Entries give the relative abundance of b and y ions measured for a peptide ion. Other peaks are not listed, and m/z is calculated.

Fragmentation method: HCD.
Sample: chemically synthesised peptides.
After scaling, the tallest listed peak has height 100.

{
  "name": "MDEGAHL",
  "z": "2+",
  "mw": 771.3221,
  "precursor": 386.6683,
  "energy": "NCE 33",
  "peakList": [
  {"mz": 132.102, "relInt": 2, "label": "y1"},
  {"mz": 247.075, "relInt": 15, "label": "b2"},
  {"mz": 269.161, "relInt": 100, "label": "y2"},
  {"mz": 340.198, "relInt": 10, "label": "y3"},
  {"mz": 397.219, "relInt": 25, "label": "y4"},
  {"mz": 526.262, "relInt": 19, "label": "y5"},
  {"mz": 641.289, "relInt": 55, "label": "y6"}
]
}

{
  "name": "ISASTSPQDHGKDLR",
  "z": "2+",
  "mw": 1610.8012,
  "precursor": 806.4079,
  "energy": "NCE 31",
  "peakList": [
  {"mz": 175.119, "relInt": 11, "label": "y1"},
  {"mz": 201.123, "relInt": 4, "label": "b2"},
  {"mz": 288.203, "relInt": 100, "label": "y2"},
  {"mz": 359.193, "relInt": 3, "label": "b4"},
  {"mz": 403.230, "relInt": 3, "label": "y3"},
  {"mz": 533.275, "relInt": 21, "label": "y9²⁺"},
  {"mz": 576.791, "relInt": 18, "label": "y10²⁺"},
  {"mz": 588.346, "relInt": 12, "label": "y5"},
  {"mz": 627.315, "relInt": 13, "label": "y11²⁺"},
  {"mz": 670.831, "relInt": 20, "label": "y12²⁺"},
  {"mz": 706.350, "relInt": 24, "label": "y13²⁺"},
  {"mz": 725.405, "relInt": 49, "label": "y6"},
  {"mz": 749.866, "relInt": 32, "label": "y14²⁺"},
  {"mz": 840.432, "relInt": 4, "label": "y7"},
  {"mz": 887.411, "relInt": 15, "label": "b9"},
  {"mz": 1024.469, "relInt": 5, "label": "b10"},
  {"mz": 1065.544, "relInt": 68, "label": "y9"},
  {"mz": 1152.576, "relInt": 21, "label": "y10"},
  {"mz": 1253.623, "relInt": 15, "label": "y11"},
  {"mz": 1324.613, "relInt": 40, "label": "b13"},
  {"mz": 1340.655, "relInt": 4, "label": "y12"}
]
}

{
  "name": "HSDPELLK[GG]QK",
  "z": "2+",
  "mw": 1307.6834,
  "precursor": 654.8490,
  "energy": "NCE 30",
  "peakList": [
  {"mz": 147.113, "relInt": 10, "label": "y1"},
  {"mz": 225.098, "relInt": 63, "label": "b2"},
  {"mz": 275.171, "relInt": 15, "label": "y2"},
  {"mz": 340.125, "relInt": 71, "label": "b3"},
  {"mz": 485.290, "relInt": 7, "label": "y7²⁺"},
  {"mz": 517.309, "relInt": 25, "label": "y3"},
  {"mz": 566.221, "relInt": 9, "label": "b5"},
  {"mz": 630.393, "relInt": 14, "label": "y4"},
  {"mz": 679.305, "relInt": 15, "label": "b6"},
  {"mz": 743.477, "relInt": 11, "label": "y5"},
  {"mz": 792.389, "relInt": 26, "label": "b7"},
  {"mz": 969.573, "relInt": 100, "label": "y7"},
  {"mz": 1034.526, "relInt": 17, "label": "b8"},
  {"mz": 1084.600, "relInt": 42, "label": "y8"},
  {"mz": 1171.632, "relInt": 46, "label": "y9"}
]
}

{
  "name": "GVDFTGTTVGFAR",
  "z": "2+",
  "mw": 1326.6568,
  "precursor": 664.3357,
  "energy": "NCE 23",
  "peakList": [
  {"mz": 175.119, "relInt": 9, "label": "y1"},
  {"mz": 246.156, "relInt": 14, "label": "y2"},
  {"mz": 393.224, "relInt": 9, "label": "y3"},
  {"mz": 450.246, "relInt": 50, "label": "y4"},
  {"mz": 520.240, "relInt": 36, "label": "b5"},
  {"mz": 549.314, "relInt": 18, "label": "y5"},
  {"mz": 650.362, "relInt": 18, "label": "y6"},
  {"mz": 808.431, "relInt": 100, "label": "y8"},
  {"mz": 878.425, "relInt": 9, "label": "b9"}
]
}